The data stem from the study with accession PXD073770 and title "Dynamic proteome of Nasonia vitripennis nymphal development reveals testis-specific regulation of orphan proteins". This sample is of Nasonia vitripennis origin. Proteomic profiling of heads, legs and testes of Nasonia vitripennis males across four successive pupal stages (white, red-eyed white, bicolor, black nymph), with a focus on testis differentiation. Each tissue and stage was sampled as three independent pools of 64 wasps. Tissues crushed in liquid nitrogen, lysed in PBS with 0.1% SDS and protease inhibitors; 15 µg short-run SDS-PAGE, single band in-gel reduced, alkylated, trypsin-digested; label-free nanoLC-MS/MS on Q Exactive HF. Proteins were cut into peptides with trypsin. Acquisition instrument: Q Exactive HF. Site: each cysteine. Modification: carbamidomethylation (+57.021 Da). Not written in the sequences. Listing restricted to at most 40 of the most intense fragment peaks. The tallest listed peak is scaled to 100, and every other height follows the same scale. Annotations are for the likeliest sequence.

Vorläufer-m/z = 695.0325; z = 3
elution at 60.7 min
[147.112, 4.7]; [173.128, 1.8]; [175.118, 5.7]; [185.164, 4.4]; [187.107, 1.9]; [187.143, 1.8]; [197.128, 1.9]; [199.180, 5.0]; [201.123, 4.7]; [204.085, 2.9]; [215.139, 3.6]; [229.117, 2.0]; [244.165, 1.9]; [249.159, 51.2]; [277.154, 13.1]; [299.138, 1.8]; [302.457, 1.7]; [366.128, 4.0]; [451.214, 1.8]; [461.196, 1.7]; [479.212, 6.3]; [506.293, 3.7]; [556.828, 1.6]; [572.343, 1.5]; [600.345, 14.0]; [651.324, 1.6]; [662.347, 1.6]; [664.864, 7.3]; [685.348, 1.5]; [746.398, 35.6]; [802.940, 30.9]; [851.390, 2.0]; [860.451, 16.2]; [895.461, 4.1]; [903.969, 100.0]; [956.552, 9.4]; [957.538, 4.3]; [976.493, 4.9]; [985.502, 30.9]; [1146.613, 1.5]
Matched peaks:
y1 +R: 175.12
y9: 956.55
y10++ +R: 556.83
y11++ +S: 600.35
y12++ +E: 664.86
y13++ +Y: 746.40
y14++ +I: 802.94
y15++ +D: 860.45
y16++ +S: 903.97
y17++ +Y: 985.50
b2 +IY: 277.15
b4 +SD: 479.21
y16-NH3++: 895.46
y17-H2O++: 976.49
a2: 249.16
a4: 451.21
SV internal: 187.11
DI-CO internal: 201.12
DI internal: 229.12
YSD internal: 366.13
Plausible peptides: {"IYSDIYESRPTSVGINLR": 0.99}
Formula: C92H147N25O30 | Precursor mass error: +0.5 ppm | Explained intensity: 87% | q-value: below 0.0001 | Source protein: Uncharacterized protein (103315534, A0A7M7QJW6) | Residues: 310-327 | Taxon: Nasonia vitripennis